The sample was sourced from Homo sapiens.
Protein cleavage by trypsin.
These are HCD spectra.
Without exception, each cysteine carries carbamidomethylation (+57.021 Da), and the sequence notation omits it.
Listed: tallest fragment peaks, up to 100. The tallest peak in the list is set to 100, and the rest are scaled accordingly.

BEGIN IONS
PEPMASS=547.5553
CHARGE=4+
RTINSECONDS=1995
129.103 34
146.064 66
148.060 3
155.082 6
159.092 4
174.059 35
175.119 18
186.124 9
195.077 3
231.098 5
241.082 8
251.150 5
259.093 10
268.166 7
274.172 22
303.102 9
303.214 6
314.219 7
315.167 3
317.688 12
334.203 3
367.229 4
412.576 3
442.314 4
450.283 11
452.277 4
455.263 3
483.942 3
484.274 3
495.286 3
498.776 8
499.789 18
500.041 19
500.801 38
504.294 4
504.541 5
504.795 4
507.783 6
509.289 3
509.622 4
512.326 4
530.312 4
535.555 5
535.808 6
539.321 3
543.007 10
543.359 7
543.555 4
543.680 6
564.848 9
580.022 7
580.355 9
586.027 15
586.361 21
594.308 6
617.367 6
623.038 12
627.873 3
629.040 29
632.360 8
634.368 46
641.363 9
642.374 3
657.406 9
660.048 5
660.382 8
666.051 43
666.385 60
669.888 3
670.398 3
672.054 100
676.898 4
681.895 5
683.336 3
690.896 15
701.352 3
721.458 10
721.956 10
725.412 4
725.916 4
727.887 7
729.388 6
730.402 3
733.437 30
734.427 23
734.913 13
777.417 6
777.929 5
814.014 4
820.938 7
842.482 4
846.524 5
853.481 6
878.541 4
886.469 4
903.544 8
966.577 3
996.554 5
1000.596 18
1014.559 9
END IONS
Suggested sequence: (ac)-MEEEGKKGKKPGIVSPFKR [high]
Mods: acetylation on the N-terminus
Precursor mass error: +1.8 ppm
Intensity explained: 59%
Backbone bonds with an ion: 16 of 18
From protein: Cerebral cavernous malformations 2 protein (CCM2, Q9BSQ5)
Position in protein: 1-19
Fragment matches:
672.05 y18+++
146.06 a1
634.37 y5
500.80 y9++
174.06 b1
733.44 y6
629.04 y17+++
274.17 y4++
586.36 y16+++ iso1
1000.60 y9
175.12 y1
586.03 y16+++
317.69 y5++
450.28 y3
721.96 y13++ iso1
259.09 int. EE
721.46 y13++
543.01 y15+++
657.41 y12++
186.12 int. GK
303.10 b2
564.85 y10++
903.54 y8
241.08 int. EE-H2O
268.17 int. PGI
820.94 b15++
314.22 int. GKK
727.89 b13++
303.21 y2
594.31 b10++
777.42 b14++
155.08 int. PG
504.54 y18++++ iso1
846.52 y7
231.10 int. EE-CO
504.80 y18++++ iso2
878.54 y16++
452.28 y8++
504.29 y18++++
814.01 y15++
530.31 y4-NH3
442.31 int. KKGK
334.20 y9+++
315.17 int. EGK